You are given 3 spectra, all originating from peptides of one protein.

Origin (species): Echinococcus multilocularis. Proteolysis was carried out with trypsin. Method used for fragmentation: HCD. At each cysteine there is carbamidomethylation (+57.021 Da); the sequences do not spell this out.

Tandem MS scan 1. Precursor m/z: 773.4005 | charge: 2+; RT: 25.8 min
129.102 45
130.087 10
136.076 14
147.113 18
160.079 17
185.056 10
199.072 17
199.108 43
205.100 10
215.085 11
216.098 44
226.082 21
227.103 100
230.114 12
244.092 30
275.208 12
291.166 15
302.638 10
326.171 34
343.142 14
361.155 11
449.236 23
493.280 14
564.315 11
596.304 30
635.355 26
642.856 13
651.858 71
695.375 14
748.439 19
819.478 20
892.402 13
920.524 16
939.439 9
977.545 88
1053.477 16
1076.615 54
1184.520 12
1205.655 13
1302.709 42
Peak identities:
y1 +K	147.113
y2 +K	275.208
y4 +SM	493.280
y5 +A	564.315
y6 +A	635.355
y7 +I	748.439
y8 +A	819.478
y9 +T	920.524
y10 +G	977.545
y11 +V	1076.615
y12 +E	1205.655
y13 +P	1302.709
y13(2+)	651.858
b2 +NE	244.092
y1-18	129.102
y1-17	130.087
y13-18(2+)	642.856
b2-18	226.082
a2	216.098
internal EP-28	199.108
internal EP	227.103
internal GTA	230.114
internal PEV	326.171
internal AASM	361.155
Best match: NEPEVGTAIAASMKK
Conf.: confident

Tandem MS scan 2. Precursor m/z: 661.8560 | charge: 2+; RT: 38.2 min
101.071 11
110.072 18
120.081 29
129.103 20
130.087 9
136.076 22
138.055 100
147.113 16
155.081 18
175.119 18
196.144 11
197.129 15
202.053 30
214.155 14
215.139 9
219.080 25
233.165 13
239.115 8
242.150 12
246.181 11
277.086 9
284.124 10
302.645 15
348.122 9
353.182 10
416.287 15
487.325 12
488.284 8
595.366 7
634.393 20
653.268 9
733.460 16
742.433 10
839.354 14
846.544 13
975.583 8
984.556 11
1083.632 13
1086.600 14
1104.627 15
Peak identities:
y1 +K	147.113
y2 +V	246.181
y4 +GL	416.287
y5 +A	487.325
y6 +F	634.393
y7 +V	733.460
y8 +L	846.544
y9 +E	975.583
y10 +E	1104.627
b2 +AM(ox)	219.080
b3 +E	348.122
y1-18	129.103
y1-17	130.087
b2-64	155.081
b3-64	284.124
internal AGL	242.150
Imm-F	120.081
Best match: AM(ox)EELVFAGLVK
Conf.: confident

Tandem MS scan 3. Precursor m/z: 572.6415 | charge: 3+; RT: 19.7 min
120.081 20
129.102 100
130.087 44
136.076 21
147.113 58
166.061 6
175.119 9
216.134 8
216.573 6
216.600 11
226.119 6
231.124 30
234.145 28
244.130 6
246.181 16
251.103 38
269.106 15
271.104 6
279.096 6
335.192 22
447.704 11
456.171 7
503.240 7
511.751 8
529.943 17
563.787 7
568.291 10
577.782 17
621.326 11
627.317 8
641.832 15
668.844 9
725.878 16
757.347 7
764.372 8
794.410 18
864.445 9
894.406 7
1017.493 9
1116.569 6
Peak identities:
y1 +K	147.113
y2 +S	234.145
y3 +T	335.192
y12(2+)	725.878
y13(2+) +H	794.410
y13(3+)	529.943
b8(2+)	511.751
b9(2+) +I	568.291
b10(2+) +F	641.832
y1-18	129.102
y1-17	130.087
y2-18	216.134
b8-17(2+)	503.240
Imm-F	120.081
Best match: KHNLEREDIFVTSK
Conf.: confident

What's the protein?
Aldo keto reductase family 1 member B4 (EmuJ_000156400, A0A087VZW9).

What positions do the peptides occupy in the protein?
NEPEVGTAIAASMKK (81-95), KHNLEREDIFVTSK (95-108), AMEELVFAGLVK (175-186).

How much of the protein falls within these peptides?
They cover 40 of 376 residues (11%).